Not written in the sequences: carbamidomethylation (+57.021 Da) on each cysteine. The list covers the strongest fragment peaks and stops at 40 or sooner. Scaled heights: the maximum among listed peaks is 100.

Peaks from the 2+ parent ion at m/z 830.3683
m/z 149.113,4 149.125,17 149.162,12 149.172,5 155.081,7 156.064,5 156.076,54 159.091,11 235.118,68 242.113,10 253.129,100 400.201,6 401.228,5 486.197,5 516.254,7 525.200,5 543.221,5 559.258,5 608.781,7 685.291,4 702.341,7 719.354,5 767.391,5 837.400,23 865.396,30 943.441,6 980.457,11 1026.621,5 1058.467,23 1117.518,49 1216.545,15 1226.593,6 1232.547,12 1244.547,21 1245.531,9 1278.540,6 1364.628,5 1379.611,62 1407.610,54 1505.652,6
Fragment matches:
y1	156.076
y2	253.129
y8	1117.518
y8++	559.258
y9	1232.547
y11	1505.652
b2	155.081
b3	242.113
b5	543.221
b8	943.441
b9	1058.467
b10	1244.547
b11	1407.610
y2-H2O	235.118
a10	1216.545
a11	1379.611
int(PFR)	401.228
int(PSWD)	486.197
int(DPFR)	516.254
int(PFRDWY)	865.396
imm W	159.091
What it could be:
- GPSWDPFRDWYPH, 0.99
Modifications: none; Error: -2.8 ppm; Matched intensity: 79%; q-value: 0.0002; From protein: Heat shock protein beta-1 (HSPB1, P04792); Protein positions: 13-25; Protein's organism: Homo sapiens; Termini: one end was not made by the enzyme

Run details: Species sampled: Homo sapiens. Experimental condition: material: retinal pigment epithelium, organelle-enriched fraction; clinical group: no AMD (Minnesota Grading System stage 1). The peptides come from proteins digested with trypsin. The mass spectrometer was Orbitrap Fusion Lumos.